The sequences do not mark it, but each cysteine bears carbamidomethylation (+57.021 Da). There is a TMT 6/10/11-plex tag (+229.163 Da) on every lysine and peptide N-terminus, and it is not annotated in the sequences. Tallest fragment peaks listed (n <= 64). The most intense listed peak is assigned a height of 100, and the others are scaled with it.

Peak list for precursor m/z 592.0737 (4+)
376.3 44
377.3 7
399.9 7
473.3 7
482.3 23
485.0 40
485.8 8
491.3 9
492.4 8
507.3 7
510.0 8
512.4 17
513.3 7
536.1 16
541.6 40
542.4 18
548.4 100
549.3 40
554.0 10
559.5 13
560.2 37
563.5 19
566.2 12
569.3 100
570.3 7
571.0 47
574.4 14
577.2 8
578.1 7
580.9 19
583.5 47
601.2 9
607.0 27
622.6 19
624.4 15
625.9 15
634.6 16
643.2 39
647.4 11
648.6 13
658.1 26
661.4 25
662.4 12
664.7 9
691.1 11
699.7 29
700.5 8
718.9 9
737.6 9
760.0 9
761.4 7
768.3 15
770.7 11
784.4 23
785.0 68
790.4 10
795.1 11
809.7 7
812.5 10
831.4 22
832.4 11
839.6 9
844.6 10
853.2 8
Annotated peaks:
548.4	y3
569.3	b14^3+
376.3	y1
485.0	b7^2+
549.3	y3 isotope
541.6	b8^2+
643.2	y10^2+
699.7	y11^2+
661.4	y4
784.4	b13^2+
831.4	b6
648.6	b10^2+
662.4	y4 isotope
832.4	b6 isotope
647.4	b4
491.3	y2
853.2	b14^2+
399.9	y5^2+
377.3	y1 isotope
473.3	y2-18
Likeliest peptide: EGCALAHLTLSANHLGDK, 99%
Modifications: only the fixed ones; Calculated mass: 2364.2626 Da; Precursor error: +1.3 ppm; Matched intensity: 46%; Bond coverage: 10 of 17; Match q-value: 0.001; Protein: Tonsoku-like protein (TONSL, Q96HA7); Species: Homo sapiens

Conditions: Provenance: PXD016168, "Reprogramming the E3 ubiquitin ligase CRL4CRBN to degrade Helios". The biological source of the sample is Homo sapiens. Peptides were produced with trypsin as the protease. Acquired on Orbitrap Fusion Lumos with CID. MS2 resolution: low (0.5 m/z tolerance).